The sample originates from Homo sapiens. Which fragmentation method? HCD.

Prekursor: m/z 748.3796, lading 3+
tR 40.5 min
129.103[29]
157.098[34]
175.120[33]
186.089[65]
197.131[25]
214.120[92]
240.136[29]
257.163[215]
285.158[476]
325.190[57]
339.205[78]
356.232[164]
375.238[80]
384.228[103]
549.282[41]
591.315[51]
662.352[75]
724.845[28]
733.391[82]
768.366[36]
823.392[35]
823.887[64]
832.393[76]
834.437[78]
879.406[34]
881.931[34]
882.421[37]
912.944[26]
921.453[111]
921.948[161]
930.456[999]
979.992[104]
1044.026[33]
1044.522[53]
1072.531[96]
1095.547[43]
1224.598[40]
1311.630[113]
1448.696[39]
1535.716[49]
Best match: VGGAVPVQSHSENFTAATDLSR
Posterior probability: 99%
Chemical formula: C95H151N29O34
Precursor error: +8.5 ppm
Backbone bonds with an ion: 18 of 21
Taxon: Homo sapiens
Labelled peaks:
129.103[29] a_2
157.098[34] b_2
175.120[33] y_1
186.089[65] int(GGA)
197.131[25] int(VP)
214.120[92] b_3
240.136[29] ?
257.163[215] a_4
285.158[476] b_4
325.190[57] int(PVQ)
339.205[78] ?
356.232[164] a_5
375.238[80] y_3
384.228[103] b_5
549.282[41] int(PVQSH)
591.315[51] y_5
662.352[75] y_6
724.845[28] y_13^2
733.391[82] y_7
768.366[36] y_14^2
823.392[35] y_15-H2O^2
823.887[64] y_15-NH3^2
832.393[76] y_15^2
834.437[78] y_8
879.406[34] ?
881.931[34] y_16^2
882.421[37] ?
912.944[26] ?
921.453[111] y_17-H2O^2
921.948[161] y_17-NH3^2
930.456[999] y_17^2
979.992[104] y_18^2
1044.026[33] y_20^2
1044.522[53] y_20^2 M+1
1072.531[96] y_21^2
1095.547[43] y_10
1224.598[40] y_11
1311.630[113] y_12
1448.696[39] y_13
1535.716[49] y_14